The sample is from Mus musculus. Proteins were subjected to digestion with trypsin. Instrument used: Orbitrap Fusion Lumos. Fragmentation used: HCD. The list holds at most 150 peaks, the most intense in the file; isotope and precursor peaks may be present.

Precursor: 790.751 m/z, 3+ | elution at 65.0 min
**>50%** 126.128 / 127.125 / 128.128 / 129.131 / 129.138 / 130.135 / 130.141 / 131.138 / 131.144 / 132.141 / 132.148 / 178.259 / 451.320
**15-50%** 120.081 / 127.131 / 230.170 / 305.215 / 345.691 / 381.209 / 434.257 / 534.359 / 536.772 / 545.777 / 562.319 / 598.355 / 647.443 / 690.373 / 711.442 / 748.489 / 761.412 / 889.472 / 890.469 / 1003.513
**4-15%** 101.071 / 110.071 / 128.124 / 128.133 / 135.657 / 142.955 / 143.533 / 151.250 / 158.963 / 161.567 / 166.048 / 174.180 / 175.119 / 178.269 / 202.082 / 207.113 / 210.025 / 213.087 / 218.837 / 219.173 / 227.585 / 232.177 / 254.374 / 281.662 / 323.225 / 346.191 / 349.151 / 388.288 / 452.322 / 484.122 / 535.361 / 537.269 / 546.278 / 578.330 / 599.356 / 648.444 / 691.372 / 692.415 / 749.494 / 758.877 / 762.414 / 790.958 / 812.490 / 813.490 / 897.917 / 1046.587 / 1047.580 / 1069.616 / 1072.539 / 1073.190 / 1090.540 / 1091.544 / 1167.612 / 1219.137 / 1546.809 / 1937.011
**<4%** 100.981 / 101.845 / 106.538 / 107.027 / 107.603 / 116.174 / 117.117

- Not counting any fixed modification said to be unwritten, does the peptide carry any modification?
  Yes, this peptide has a TMTpro tag on the N-terminus, oxidation on M14 and a TMTpro tag on K15.

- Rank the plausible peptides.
  (tmtpro)-EQQAQNSFSSFTLM(ox)K(tmtpro), probability 99%

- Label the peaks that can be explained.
  101.071,imm(Q)
120.081,imm(F)
126.128,tag reporter
127.125,tag reporter
127.131,tag reporter
128.124,tag reporter
128.128,tag reporter
128.133,tag reporter
129.131,tag reporter
129.138,tag reporter
130.135,tag reporter
130.141,tag reporter
131.138,tag reporter
131.144,tag reporter
132.141,tag reporter
132.148,tag reporter
202.082,int NS
305.215,intact tag
349.151,int NSF
434.257,b1
451.320,y1
452.322,y1 M+1
534.359,y2-CH4SO
535.361,y2-CH4SO M+1
562.319,b2
598.355,y2
599.356,y2 M+1
647.443,y3-CH4SO
648.444,y3-CH4SO M+1
690.373,b3
691.372,b3 M+1
711.442,y3
748.489,y4-CH4SO
749.494,y4-CH4SO M+1
761.412,b4
762.414,b4 M+1
812.490,y4
813.490,y4 M+1
889.472,b5
890.469,b5 M+1
1003.513,b6
1046.587,y6
1069.616,y7-CH4SO
1072.539,b7-H2O
1090.540,b7
1091.544,b7 M+1

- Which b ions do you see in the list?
  b1, b2, b3, b4, b5, b6 and b7.

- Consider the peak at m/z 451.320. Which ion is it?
  m/z 451.320, ion y1, the last residue (K), charge 1+.